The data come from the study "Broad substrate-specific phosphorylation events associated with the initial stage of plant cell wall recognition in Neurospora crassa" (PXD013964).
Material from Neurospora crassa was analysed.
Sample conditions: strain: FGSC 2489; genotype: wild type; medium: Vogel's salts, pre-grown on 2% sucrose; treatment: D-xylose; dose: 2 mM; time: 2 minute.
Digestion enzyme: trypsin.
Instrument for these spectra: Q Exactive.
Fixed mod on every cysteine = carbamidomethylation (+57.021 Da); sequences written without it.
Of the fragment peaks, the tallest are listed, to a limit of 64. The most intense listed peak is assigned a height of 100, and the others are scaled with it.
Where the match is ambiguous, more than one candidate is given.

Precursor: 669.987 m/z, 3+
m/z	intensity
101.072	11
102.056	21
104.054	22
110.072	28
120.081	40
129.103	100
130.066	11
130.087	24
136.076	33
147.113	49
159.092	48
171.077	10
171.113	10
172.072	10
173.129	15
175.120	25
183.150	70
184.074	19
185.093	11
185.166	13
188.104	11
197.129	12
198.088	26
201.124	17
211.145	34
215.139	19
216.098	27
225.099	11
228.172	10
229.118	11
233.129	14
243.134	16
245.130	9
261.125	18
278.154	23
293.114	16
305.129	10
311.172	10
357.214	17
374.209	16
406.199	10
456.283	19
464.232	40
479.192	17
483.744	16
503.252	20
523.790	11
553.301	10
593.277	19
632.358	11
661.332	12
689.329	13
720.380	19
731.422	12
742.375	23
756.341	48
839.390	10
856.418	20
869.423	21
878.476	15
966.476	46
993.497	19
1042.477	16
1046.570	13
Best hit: KVEVNGDNADPLYEWMK
How sure: 99%
Theoretical neutral mass: 2006.9408 Da
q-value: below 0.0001
Protein match: Glutathione peroxidase (NCU09534, Q7S060)
Order not shown by the fragments: K1-V2, N5-D7, A9-D10
Peak identities: 129.10 y1-H2O | 147.11 y1 | 159.09 imm. W | 756.34 y5 | 966.48 y7 | 464.23 y3 | 211.15 b2-NH3 | 136.08 imm. Y | 130.09 y1-NH3 | 278.15 y2 | 742.38 b7 | 104.05 imm. M | 102.06 imm. E | 869.42 y6 | 856.42 b8 | 503.25 internal PLYE | 456.28 b4 | 593.28 y4 | 261.13 y2-NH3 | 479.19 internal YEW | 357.21 b3 | 201.12 internal VE-CO | 483.74 y7++ | 293.11 internal YE | 1042.48 b10 | 374.21 internal PLY | 689.33 internal PLYEW | 229.12 internal VE | 839.39 b8-NH3 | 172.07 internal NG | 228.17 b2 | 553.30 b5-NH3 | 406.20 internal LYE